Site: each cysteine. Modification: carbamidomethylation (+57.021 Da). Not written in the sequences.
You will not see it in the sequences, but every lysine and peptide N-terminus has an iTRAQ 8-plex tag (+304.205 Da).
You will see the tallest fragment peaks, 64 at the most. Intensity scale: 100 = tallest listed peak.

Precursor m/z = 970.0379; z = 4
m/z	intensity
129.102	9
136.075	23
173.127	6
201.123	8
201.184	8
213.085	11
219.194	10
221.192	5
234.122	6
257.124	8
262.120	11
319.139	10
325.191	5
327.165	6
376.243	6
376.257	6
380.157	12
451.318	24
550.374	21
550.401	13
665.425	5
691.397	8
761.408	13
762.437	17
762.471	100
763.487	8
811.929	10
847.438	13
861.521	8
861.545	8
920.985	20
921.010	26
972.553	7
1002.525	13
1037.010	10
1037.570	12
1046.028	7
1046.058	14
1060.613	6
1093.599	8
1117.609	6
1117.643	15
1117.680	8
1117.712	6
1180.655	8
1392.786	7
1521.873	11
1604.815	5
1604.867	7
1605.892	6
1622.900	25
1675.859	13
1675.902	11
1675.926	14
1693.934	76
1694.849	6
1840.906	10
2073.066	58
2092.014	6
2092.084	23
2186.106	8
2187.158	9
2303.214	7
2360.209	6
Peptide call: ASLDRPFTSLETAFYSIVGLSSLGAQVPDVK
Match probability: 0.99
Chemical formula: C162[13C]14H282N42[15N]2O53
Theoretical neutral mass: 3876.1134 Da
Error: +2.3 ppm
Matched intensity: 59%
Cleavages seen: 17 of 30
Protein: Dolichyl-diphosphooligosaccharide--protein glycosyltransferase subunit 2 (RPN2, A0ABI8AH34)
Taxon: Felis catus
Observed mass: 3876.122 Da
What each peak is: immonium Y = 136.075, int. SL-CO = 173.127, int. SL = 201.123, int. PD = 213.085, int. GAQ = 257.124, b1 = 376.243, y1 = 451.318, y3 = 665.425, b4 = 691.397, b11(2+) = 761.408, y4 = 762.471, b12(2+) = 811.929, y5 = 861.545, b14(2+) = 920.985, y6-NH3 = 972.553, b15(2+) = 1002.525, b16(2+) = 1046.028, y7 = 1060.613, y8 = 1117.643, b10 = 1392.786, b12-H2O = 1604.867, b12 = 1622.900, b13-H2O = 1675.902, b13 = 1693.934, b16-H2O = 2073.066, b17-H2O = 2186.106, b17-NH3 = 2187.158, b18 = 2303.214, b19 = 2360.209

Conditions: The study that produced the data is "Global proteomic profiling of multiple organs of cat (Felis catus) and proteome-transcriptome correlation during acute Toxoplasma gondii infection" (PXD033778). Organism of origin: Felis catus. Sample details: time: 7 days post-infection. Proteins were cut into peptides with trypsin. Instrument = TripleTOF 5600.